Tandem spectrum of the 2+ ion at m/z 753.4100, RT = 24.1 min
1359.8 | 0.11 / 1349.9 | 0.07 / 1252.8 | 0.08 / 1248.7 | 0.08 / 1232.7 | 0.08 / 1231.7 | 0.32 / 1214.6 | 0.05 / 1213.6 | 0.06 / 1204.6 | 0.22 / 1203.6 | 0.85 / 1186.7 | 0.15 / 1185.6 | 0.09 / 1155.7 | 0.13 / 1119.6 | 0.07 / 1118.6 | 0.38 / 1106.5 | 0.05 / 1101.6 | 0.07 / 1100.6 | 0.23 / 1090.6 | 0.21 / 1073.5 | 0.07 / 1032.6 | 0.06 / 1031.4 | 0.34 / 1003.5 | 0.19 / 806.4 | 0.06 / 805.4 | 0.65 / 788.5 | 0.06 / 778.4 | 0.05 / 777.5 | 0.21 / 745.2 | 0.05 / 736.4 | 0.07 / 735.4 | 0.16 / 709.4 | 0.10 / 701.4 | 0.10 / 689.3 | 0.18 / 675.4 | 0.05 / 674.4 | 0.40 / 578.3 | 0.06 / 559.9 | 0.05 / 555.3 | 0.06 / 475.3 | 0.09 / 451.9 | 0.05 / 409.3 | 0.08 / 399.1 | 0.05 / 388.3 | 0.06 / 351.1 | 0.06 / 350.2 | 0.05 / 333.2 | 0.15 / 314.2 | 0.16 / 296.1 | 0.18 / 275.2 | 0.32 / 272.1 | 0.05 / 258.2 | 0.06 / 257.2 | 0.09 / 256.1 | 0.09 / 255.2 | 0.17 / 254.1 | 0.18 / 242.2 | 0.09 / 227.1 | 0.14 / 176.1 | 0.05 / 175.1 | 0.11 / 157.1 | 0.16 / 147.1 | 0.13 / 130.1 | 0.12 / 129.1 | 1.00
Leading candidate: RPPPPEMPESLKK
Reliability: 99%
PTMs: none | Chemical formula: C67H112N18O19S | Calculated mass: 1504.8072 Da | Mass error: -1.2 ppm | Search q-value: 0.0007 | Source protein: Solute carrier family 25 member 3 (SLC25A3, Q00325) | Protein positions: 344-356 | Taxon: Homo sapiens | Cleavage: one end was not made by the enzyme | Residues the ladder does not order: P4-E6
Peak identities:
1359.8 | 0.11 (b12) / 1349.9 | 0.07 (y12) / 1252.8 | 0.08 (y11) / 1248.7 | 0.08 (?) / 1232.7 | 0.08 (b11 iso1) / 1231.7 | 0.32 (b11) / 1214.6 | 0.05 (?) / 1213.6 | 0.06 (b11-H2O) / 1204.6 | 0.22 (?) / 1203.6 | 0.85 (a11) / 1186.7 | 0.15 (?) / 1185.6 | 0.09 (?) / 1155.7 | 0.13 (y10) / 1119.6 | 0.07 (b10 iso1) / 1118.6 | 0.38 (b10) / 1106.5 | 0.05 (?) / 1101.6 | 0.07 (?) / 1100.6 | 0.23 (b10-H2O) / 1090.6 | 0.21 (a10) / 1073.5 | 0.07 (?) / 1032.6 | 0.06 (b9 iso1) / 1031.4 | 0.34 (b9) / 1003.5 | 0.19 (a9) / 806.4 | 0.06 (b7 iso1) / 805.4 | 0.65 (b7) / 788.5 | 0.06 (b7-NH3) / 778.4 | 0.05 (?) / 777.5 | 0.21 (a7) / 745.2 | 0.05 (?) / 736.4 | 0.07 (?) / 735.4 | 0.16 (?) / 709.4 | 0.10 (?) / 701.4 | 0.10 (y6) / 689.3 | 0.18 (?) / 675.4 | 0.05 (?) / 674.4 | 0.40 (b6) / 578.3 | 0.06 (y10^2) / 559.9 | 0.05 (b10^2) / 555.3 | 0.06 (?) / 475.3 | 0.09 (y4) / 451.9 | 0.05 (b8^2) / 409.3 | 0.08 (?) / 399.1 | 0.05 (?) / 388.3 | 0.06 (y3) / 351.1 | 0.06 (?) / 350.2 | 0.05 (?) / 333.2 | 0.15 (b3-H2O) / 314.2 | 0.16 (?) / 296.1 | 0.18 (?) / 275.2 | 0.32 (y2) / 272.1 | 0.05 (?) / 258.2 | 0.06 (?) / 257.2 | 0.09 (?) / 256.1 | 0.09 (?) / 255.2 | 0.17 (?) / 254.1 | 0.18 (b2) / 242.2 | 0.09 (?) / 227.1 | 0.14 (?) / 176.1 | 0.05 (?) / 175.1 | 0.11 (?) / 157.1 | 0.16 (?) / 147.1 | 0.13 (y1) / 130.1 | 0.12 (?) / 129.1 | 1.00 (a1 or y1-H2O)

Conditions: Organism of origin: Homo sapiens. Conditions of this sample: run type: fraction series; strain: HCCLM3; material: cultured cells; health: hepatocellular carcinoma; medium: DMEM with 10% fetal bovine serum; extract: whole-cell lysate tryptic peptides, high-pH reversed-phase fractionated; fraction: 3. Cleavage enzyme: trypsin. The instrument in this experiment was Q Exactive HF; ions were fragmented by HCD. The fragment scans are low resolution (about ±0.5 m/z).